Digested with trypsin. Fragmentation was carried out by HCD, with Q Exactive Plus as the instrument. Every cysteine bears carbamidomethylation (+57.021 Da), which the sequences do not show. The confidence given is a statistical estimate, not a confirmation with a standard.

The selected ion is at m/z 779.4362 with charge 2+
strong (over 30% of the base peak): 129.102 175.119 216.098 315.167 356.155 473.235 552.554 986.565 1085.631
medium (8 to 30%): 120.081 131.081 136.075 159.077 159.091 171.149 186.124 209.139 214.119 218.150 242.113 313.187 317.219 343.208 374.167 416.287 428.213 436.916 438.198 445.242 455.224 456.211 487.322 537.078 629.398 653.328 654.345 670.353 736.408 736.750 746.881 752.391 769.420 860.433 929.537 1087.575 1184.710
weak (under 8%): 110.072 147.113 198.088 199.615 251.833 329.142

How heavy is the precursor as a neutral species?
(m/z − 1.00728) × 2 = 1556.858 Da.

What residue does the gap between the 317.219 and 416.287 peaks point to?
Observed 99.068, residue mass 99.068, matched to valine (V).

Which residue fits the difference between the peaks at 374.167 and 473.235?
The gap equals 99.068 and corresponds to valine (V), which has a residue mass of 99.068.

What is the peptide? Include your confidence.
SATNVVGNSVAAAVVAK, 0.99

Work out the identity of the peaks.
m/z 147.113: y(1)
m/z 218.150: y(2)
m/z 317.219: y(3)
m/z 416.287: y(4)
m/z 487.322: y(5)
m/z 629.398: y(7)
m/z 929.537: y(10)
m/z 986.565: y(11)
m/z 1085.631: y(12)
m/z 1184.710: y(13)
m/z 159.077: b(2)
m/z 374.167: b(4)
m/z 473.235: b(5)
m/z 129.102: y(1)-H2O
m/z 242.113: b(3)-H2O
m/z 356.155: b(4)-H2O
m/z 455.224: b(5)-H2O
m/z 456.211: b(5)-NH3
m/z 131.081: a(2)
m/z 445.242: a(5)
m/z 186.124: int NV-CO
m/z 198.088: int TN-H2O
m/z 214.119: int NV
m/z 216.098: int TN
m/z 313.187: int NVV
m/z 315.167: int TNV

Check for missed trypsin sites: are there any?
No missed cleavages.

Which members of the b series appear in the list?
b2, b4 and b5.